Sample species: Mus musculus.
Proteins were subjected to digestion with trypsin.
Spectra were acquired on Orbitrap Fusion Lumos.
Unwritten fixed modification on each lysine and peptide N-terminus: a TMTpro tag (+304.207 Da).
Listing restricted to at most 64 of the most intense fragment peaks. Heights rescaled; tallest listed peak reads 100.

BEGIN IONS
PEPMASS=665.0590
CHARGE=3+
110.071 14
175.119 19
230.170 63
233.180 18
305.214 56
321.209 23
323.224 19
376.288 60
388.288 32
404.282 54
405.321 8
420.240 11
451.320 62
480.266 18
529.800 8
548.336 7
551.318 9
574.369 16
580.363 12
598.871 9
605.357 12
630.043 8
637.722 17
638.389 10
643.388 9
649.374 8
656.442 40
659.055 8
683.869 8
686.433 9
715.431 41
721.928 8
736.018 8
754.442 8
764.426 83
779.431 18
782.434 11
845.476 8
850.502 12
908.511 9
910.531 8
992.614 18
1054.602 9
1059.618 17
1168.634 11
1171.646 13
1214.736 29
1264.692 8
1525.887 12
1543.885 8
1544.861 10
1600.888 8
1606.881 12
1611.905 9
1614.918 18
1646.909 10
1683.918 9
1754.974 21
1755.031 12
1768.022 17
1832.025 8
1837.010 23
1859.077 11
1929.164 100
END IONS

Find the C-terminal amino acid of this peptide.
Residue: lysine (K).

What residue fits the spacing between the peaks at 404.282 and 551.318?
With a residue mass of 147.035, methionine (M) with oxidation matches the gap of 147.036.

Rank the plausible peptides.
1. VM(ox)LDKW(ox)EK 0.90

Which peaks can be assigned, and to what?
451.32 y1, 580.36 y2, 782.43 y3, 1214.74 y4, 721.93 y6^2, 404.28 b1, 551.32 b2, 779.43 b4, 764.43 y3-H2O, 598.87 y4-H2O^2, 1525.89 y7-CH4SO, 715.43 b4-CH4SO, 376.29 a1, 659.06 p-H2O^3, 305.21 whole tag